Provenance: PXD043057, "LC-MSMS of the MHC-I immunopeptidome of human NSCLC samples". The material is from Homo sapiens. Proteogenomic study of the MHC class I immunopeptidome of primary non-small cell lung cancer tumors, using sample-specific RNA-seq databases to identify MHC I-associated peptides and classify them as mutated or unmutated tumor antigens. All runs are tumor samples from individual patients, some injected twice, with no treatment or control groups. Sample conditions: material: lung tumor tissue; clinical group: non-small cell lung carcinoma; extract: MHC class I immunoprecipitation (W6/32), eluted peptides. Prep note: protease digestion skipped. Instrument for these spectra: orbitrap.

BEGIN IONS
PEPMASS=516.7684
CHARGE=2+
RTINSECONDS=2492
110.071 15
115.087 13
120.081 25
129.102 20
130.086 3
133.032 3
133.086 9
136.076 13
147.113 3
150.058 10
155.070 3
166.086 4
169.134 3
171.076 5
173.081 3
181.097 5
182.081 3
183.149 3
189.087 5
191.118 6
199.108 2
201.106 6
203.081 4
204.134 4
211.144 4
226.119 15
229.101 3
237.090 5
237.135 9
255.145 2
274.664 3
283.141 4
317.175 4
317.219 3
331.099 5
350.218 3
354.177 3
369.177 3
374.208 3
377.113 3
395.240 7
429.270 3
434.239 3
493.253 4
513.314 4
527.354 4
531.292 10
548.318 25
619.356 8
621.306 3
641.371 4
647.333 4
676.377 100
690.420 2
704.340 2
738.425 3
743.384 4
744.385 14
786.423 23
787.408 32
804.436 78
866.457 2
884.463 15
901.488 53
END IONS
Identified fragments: {"y1 +Y": 182.081, "y4 +PRL": 548.318, "y4(2+)": 274.664, "y5 +A": 619.356, "y6 +G": 676.377, "y7 +Q": 804.436, "y8 +P": 901.488, "b2 +MP": 229.101, "y3-NH3": 434.239, "y4-NH3": 531.292, "y7-NH3": 787.408, "y8-NH3": 884.463, "a2": 201.106, "internal PQ": 226.119, "internal PQG": 283.141, "internal PQGA": 354.177, "immonium Y": 136.076}
Proposed peptides:
#1 MPQGAPRLY [99%]
Modified residues: none
Molecular formula: C46H73N13O12S
Theoretical neutral mass: 1031.5222 Da
Precursor error: +0.0 ppm
Bond coverage: 6 of 8
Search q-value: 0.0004
Taxon: Homo sapiens
Precursor neutral mass: 1031.522 Da